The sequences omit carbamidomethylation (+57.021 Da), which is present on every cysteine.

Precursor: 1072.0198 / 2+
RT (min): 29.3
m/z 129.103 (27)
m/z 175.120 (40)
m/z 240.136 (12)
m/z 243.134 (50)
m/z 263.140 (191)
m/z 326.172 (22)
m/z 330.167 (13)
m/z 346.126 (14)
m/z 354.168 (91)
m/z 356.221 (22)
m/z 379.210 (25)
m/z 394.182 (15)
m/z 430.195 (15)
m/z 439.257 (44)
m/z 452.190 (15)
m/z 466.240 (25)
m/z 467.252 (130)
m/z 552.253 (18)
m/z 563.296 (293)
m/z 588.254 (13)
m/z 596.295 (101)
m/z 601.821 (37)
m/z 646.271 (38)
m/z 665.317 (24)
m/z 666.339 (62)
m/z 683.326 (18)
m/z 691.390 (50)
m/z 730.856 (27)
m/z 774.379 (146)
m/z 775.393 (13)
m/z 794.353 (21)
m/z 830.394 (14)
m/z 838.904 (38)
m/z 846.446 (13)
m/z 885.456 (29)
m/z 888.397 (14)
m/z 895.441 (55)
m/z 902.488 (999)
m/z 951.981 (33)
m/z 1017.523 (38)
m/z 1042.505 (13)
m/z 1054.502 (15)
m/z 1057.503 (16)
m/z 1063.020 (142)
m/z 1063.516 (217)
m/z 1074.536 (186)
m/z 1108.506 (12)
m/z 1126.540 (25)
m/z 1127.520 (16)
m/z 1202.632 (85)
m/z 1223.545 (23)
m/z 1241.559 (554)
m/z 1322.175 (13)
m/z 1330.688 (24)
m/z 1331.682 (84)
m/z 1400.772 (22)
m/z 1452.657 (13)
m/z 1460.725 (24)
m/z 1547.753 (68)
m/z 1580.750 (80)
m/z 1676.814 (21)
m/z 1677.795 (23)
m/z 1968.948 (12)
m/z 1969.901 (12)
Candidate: [-17.0265]-QEILESEEKGDPNKPSGFR (0.99)
Modified residues: cyclisation to pyroglutamate on the N-terminus | Theoretical neutral mass: 2142.0229 Da | Precursor mass error: +1.0 ppm | Matched intensity: 89% | Bond coverage: 15 of 18 | From protein: PDZ and LIM domain protein 1 (PDLIM1, O00151)
What each peak is:
175.120,y1
243.134,internal EI
326.172,a3
330.167,internal LES
346.126,internal ESE
354.168,b3
356.221,internal EIL
379.210,y3
430.195,internal EKGD
439.257,a4
466.240,y4
467.252,b4
563.296,y5
596.295,b5
601.821,y11^2+
665.317,b6-H2O
666.339,y12^2+
683.326,b6
691.390,y6
730.856,y13^2+
774.379,y14^2+
794.353,b7-H2O
830.394,b15-H2O^2+
838.904,y15^2+
885.456,y8-NH3
895.441,y16^2+
902.488,y8
951.981,y17^2+
1017.523,y9
1057.503,y10-NH3
1063.020,p-H2O^2+
1063.516,p-NH3^2+
1074.536,y10
1126.540,b10
1202.632,y11
1223.545,b11-H2O
1241.559,b11
1331.682,y12
1452.657,b13
1460.725,y13
1547.753,y14
1580.750,b14
1677.795,b15
1968.948,b18

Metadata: This sample is of Homo sapiens origin. Tandem mass spectra were obtained by HCD.